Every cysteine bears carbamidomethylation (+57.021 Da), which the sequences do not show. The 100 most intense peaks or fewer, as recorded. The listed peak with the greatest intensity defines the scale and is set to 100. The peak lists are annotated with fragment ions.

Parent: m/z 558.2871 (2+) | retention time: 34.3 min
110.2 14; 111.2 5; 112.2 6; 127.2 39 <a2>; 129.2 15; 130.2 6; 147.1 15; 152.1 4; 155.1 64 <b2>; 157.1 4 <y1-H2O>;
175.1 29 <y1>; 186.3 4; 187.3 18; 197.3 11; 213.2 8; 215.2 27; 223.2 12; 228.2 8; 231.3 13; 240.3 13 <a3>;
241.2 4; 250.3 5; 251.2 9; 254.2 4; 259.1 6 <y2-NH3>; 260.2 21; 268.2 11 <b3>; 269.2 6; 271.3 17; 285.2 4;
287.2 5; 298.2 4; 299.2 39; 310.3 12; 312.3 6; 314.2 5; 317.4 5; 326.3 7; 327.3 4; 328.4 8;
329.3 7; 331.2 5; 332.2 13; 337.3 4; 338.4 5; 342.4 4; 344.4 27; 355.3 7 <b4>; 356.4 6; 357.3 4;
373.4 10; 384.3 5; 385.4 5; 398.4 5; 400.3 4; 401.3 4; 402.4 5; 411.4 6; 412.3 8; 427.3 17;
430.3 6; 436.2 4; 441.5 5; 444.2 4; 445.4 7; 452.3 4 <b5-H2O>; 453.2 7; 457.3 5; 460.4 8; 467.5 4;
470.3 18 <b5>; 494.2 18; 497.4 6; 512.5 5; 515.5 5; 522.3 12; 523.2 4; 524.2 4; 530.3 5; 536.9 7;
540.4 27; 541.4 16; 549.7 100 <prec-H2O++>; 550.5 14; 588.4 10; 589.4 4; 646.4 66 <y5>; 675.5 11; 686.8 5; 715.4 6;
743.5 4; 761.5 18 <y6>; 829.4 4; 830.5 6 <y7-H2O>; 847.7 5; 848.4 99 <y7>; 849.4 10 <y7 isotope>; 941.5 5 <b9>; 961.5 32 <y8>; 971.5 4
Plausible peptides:
#1 (+26)-AGISDEQITR | moderate, 65%
#2 other | very low, 35%
Neutral mass: 1114.560 Da

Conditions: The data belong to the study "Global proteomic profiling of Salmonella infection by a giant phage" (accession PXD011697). Sample details: organism: Salmonella enterica serovar Typhimurium; material: cells; medium: M9CA medium with glucose. Digestion protease: trypsin. MS instrument: Orbitrap Fusion Lumos. Low-resolution MS/MS; allow 0.5 m/z on fragment masses.